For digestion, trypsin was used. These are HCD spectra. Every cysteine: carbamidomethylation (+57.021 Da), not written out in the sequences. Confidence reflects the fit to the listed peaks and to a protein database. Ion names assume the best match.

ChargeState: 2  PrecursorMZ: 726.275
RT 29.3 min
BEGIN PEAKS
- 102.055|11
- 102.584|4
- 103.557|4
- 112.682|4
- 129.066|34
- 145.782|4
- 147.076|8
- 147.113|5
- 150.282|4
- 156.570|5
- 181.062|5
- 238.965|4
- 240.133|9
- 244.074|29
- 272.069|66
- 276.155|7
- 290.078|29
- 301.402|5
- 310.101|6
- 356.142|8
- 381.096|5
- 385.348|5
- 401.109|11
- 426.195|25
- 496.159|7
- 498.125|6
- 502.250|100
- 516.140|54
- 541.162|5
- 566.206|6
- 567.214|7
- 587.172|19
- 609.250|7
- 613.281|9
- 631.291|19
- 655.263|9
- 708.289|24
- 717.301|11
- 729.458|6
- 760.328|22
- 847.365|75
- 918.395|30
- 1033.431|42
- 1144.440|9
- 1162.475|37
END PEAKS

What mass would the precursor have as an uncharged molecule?
The m/z less the proton mass (1.00728), all multiplied by 2, is 1450.535 Da.

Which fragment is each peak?
y1 147.113
y2 276.155
y4 502.250
y5 631.291
y6 760.328
y7 847.365
y8 918.395
y9 1033.431
y10 1162.475
b2 290.078
y5-H2O 613.281
b2-H2O 272.069
b3-H2O 401.109
b4-H2O 516.140
b5-H2O 587.172
a1 102.055
internal-EEP 356.142

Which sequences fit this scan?
ECEDASEEPEEK [99%]

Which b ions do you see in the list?
b2.

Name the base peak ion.
Peak at m/z 502.250, assigned y4: the last 4 residues (PEEK), charge 1+.

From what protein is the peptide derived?
Large neutral amino acids transporter small subunit 4 (SLC43A2, Q8N370), residues 391 to 402.